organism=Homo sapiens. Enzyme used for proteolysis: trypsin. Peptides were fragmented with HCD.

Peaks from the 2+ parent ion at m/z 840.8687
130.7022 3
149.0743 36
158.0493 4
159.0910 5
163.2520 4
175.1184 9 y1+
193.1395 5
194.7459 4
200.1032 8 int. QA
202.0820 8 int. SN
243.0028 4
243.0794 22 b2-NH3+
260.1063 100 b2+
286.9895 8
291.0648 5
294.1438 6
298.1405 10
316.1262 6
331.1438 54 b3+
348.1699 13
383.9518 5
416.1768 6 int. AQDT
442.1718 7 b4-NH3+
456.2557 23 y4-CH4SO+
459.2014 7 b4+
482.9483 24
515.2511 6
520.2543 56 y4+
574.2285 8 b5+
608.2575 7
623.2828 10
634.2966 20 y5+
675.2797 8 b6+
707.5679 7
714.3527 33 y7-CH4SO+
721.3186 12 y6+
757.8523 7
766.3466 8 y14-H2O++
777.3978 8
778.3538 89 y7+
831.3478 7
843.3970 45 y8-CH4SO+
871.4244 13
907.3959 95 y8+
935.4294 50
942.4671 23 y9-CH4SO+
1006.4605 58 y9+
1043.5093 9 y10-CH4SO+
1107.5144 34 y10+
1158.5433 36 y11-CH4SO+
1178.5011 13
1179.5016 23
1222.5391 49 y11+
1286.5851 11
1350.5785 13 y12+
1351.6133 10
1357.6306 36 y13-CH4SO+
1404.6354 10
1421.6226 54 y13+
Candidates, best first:
1. MQAQDTVEGSNPTM(ox)R	secure
Mods: oxidation on M14 | Formula: C65H109N21O27S2 | Monoisotopic mass: 1679.7243 Da | Precursor error: -0.9 ppm | Intensity explained: 74% | Protein match: Mitochondrial carrier protein SCaMC-3L (SLC25A41, Q8N5S1) | Residues: 310-324 | Species: Homo sapiens | Residues the ladder does not order: M1-Q2, P12-M14